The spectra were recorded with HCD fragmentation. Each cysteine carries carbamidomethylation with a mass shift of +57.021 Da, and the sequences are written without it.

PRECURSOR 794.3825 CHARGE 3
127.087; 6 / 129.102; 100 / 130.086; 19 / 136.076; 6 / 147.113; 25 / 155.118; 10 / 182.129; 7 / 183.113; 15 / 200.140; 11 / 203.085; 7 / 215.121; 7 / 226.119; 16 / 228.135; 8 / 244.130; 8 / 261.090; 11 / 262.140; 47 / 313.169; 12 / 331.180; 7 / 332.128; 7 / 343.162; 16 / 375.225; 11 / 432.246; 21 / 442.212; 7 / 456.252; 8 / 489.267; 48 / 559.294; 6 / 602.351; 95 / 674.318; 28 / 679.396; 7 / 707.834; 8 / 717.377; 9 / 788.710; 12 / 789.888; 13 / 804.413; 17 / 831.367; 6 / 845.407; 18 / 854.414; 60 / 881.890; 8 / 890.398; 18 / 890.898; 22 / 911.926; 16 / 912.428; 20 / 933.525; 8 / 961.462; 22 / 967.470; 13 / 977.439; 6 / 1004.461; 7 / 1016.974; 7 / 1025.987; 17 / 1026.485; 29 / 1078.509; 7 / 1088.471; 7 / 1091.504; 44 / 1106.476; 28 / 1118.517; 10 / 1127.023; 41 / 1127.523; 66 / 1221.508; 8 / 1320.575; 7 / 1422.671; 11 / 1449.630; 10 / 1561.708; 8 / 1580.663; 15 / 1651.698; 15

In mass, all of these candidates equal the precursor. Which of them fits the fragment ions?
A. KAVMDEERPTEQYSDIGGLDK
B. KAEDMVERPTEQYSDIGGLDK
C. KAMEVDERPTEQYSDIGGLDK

Choice C, KAMEVDERPTEQYSDIGGLDK. Matched b and y ions: 18 for A, 18 for B and 23 for C.

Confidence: 99%
Interpreted peaks: y1-H2O = 129.102, y1-NH3 = 130.086, immonium Y = 136.076, y1 = 147.113, b2-H2O = 182.129, b2-NH3 = 183.113, b2 = 200.140, AM internal = 203.085, IGG internal = 228.135, y2-H2O = 244.130, ME internal = 261.090, y2 = 262.140, b3-H2O = 313.169, b3 = 331.180, AME internal = 332.128, DIGG internal = 343.162, y3 = 375.225, y4 = 432.246, b4-H2O = 442.212, y5 = 489.267, b5 = 559.294, y6 = 602.351, b6 = 674.318, b12²⁺ = 707.834, y7 = 717.377, prec-NH3³⁺ = 788.710, y14²⁺ = 789.888, y8 = 804.413, y15-H2O²⁺ = 845.407, y15²⁺ = 854.414, b15-NH3²⁺ = 881.890, b15²⁺ = 890.398, b15²⁺+i = 890.898, y16²⁺ = 911.926, y16²⁺+i = 912.428, y17²⁺ = 961.462, y9 = 967.470, y18-H2O²⁺ = 1016.974, y18²⁺ = 1025.987, y18²⁺+i = 1026.485, y10-NH3 = 1078.509, y19²⁺ = 1091.504, y20-NH3²⁺ = 1118.517, y20²⁺ = 1127.023, y20²⁺+i = 1127.523, y13 = 1422.671